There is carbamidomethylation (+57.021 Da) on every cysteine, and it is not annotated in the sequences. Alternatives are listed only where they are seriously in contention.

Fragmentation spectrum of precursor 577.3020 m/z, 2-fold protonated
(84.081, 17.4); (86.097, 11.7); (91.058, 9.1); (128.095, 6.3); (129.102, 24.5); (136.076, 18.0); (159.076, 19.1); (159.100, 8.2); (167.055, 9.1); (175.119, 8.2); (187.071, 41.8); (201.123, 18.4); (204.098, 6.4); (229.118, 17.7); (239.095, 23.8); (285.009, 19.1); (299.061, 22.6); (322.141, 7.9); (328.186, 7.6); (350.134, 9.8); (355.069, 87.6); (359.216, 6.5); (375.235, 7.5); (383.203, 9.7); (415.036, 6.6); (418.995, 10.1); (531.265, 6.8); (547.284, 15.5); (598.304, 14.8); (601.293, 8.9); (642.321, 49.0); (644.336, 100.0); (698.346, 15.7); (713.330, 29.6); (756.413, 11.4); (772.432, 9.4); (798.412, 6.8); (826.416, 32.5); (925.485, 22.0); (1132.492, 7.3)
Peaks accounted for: y7 (826.416) | y6 (713.330) | y8 (925.485) | a2 (201.123) | b2 (229.118) | y5 (598.304) | Imm-L/I (86.097) | y1 (175.119) | b3 (328.186)
Hits: {"EVVIDSAQHR": 0.99}
Chemical formula: C48H80N16O17; Precursor error: +0.6 ppm; Explained intensity: 21%; Cleavages seen: 5 of 9; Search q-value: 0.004; Protein match: Putative Surface associated S-layer protein (NCAV_0187, A0A2K5AP30); Residues: 67-76; Cleavage: one end was not made by the enzyme; Order not shown by the fragments: E1-V2, S6-H9

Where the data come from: Organism: Candidatus Nitrosocaldus cavascurensis. Experimental condition: material: cell membrane fraction; medium: freshwater medium with 1 mM ammonium chloride and 1 mM pyruvate; setting: bioreactor batch culture at 68 °C, pH 7.0; extract: n-dodecyl-beta-D-maltoside solubilized membrane proteins, blue-native PAGE gel bands. The proteins underwent trypsin digestion. Analysis was carried out on Q Exactive HF. Where isotope peaks gave a fragment's charge, it was converted to its singly charged m/z.